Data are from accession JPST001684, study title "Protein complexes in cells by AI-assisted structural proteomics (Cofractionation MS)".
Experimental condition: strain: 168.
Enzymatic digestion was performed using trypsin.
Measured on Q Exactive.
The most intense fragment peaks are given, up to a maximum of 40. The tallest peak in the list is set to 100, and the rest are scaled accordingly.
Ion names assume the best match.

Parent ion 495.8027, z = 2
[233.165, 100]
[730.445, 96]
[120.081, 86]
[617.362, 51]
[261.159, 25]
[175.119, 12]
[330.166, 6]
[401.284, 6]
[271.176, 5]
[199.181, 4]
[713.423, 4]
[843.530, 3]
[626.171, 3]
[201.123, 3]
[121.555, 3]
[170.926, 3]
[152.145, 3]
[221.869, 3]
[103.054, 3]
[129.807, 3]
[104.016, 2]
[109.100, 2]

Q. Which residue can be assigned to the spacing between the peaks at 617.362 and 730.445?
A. For a gap of 113.083, the match is leucine or isoleucine (L/I), with residue mass 113.084.

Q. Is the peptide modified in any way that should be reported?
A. None to report.

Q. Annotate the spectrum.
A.
mz,ion
175.119,y1
401.284,y3
617.362,y5
730.445,y6
843.530,y7
261.159,b2
271.176,y2-NH3
713.423,y6-NH3
233.165,a2
201.123,int IS
330.166,int ISE
120.081,imm(F)

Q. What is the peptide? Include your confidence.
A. FIISELIR
Probability: 0.99

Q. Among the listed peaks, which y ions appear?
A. y1, y3, y5, y6 and y7.

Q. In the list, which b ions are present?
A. b2.